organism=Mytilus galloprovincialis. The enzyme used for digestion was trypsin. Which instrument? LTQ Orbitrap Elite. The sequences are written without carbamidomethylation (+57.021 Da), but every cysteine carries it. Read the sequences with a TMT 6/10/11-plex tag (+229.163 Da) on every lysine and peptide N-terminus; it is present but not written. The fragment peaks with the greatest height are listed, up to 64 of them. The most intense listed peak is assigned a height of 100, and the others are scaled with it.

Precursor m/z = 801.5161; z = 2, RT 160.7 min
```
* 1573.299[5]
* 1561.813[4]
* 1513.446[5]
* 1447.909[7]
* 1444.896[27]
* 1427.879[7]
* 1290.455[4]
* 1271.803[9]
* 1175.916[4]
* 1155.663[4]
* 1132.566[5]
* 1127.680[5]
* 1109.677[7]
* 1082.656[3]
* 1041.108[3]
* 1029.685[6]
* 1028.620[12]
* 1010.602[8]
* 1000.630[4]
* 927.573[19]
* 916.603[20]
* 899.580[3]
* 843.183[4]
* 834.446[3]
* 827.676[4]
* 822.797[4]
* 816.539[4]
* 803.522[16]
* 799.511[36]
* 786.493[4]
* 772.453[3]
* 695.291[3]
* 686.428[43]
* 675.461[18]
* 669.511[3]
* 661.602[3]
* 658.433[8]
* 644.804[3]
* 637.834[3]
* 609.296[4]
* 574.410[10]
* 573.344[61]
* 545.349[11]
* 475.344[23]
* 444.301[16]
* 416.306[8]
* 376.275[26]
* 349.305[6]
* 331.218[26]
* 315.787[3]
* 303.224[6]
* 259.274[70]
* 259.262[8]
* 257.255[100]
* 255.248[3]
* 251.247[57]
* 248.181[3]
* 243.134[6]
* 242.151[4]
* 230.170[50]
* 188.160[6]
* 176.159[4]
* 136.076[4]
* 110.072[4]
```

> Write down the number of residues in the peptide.
Number of residues: 10.

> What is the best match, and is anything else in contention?
TIEILQTVVK (0.99)

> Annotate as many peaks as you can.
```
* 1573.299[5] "?"
* 1561.813[4] "?"
* 1513.446[5] "?"
* 1447.909[7] "?"
* 1444.896[27] "?"
* 1427.879[7] "?"
* 1290.455[4] "?"
* 1271.803[9] "y9"
* 1175.916[4] "?"
* 1155.663[4] "?"
* 1132.566[5] "?"
* 1127.680[5] "b8"
* 1109.677[7] "b8-H2O"
* 1082.656[3] "?"
* 1041.108[3] "?"
* 1029.685[6] "y7"
* 1028.620[12] "b7"
* 1010.602[8] "b7-H2O"
* 1000.630[4] "a7"
* 927.573[19] "b6"
* 916.603[20] "y6"
* 899.580[3] "y6-NH3"
* 843.183[4] "?"
* 834.446[3] "?"
* 827.676[4] "?"
* 822.797[4] "?"
* 816.539[4] "?"
* 803.522[16] "y5"
* 799.511[36] "b5"
* 786.493[4] "y5-NH3"
* 772.453[3] "?"
* 695.291[3] "?"
* 686.428[43] "b4"
* 675.461[18] "y4"
* 669.511[3] "?"
* 661.602[3] "?"
* 658.433[8] "y4-NH3"
* 644.804[3] "?"
* 637.834[3] "?"
* 609.296[4] "?"
* 574.410[10] "y3"
* 573.344[61] "b3"
* 545.349[11] "a3"
* 475.344[23] "y2"
* 444.301[16] "b2"
* 416.306[8] "a2"
* 376.275[26] "y1"
* 349.305[6] "?"
* 331.218[26] "b1"
* 315.787[3] "?"
* 303.224[6] "a1"
* 259.274[70] "?"
* 259.262[8] "?"
* 257.255[100] "?"
* 255.248[3] "?"
* 251.247[57] "?"
* 248.181[3] "?"
* 243.134[6] "internal IE"
* 242.151[4] "internal LQ"
* 230.170[50] "whole tag"
* 188.160[6] "?"
* 176.159[4] "?"
* 136.076[4] "?"
* 110.072[4] "?"
```

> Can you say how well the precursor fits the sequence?
theoretical_mz=801.5157; error=+0.4 ppm.

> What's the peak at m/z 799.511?
The peak at m/z 799.511 is assigned to b5, which represents the first 5 residues (TIEIL), charge 1+.

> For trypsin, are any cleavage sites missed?
No, none.

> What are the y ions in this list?
y1, y2, y3, y4, y5, y6, y7 and y9.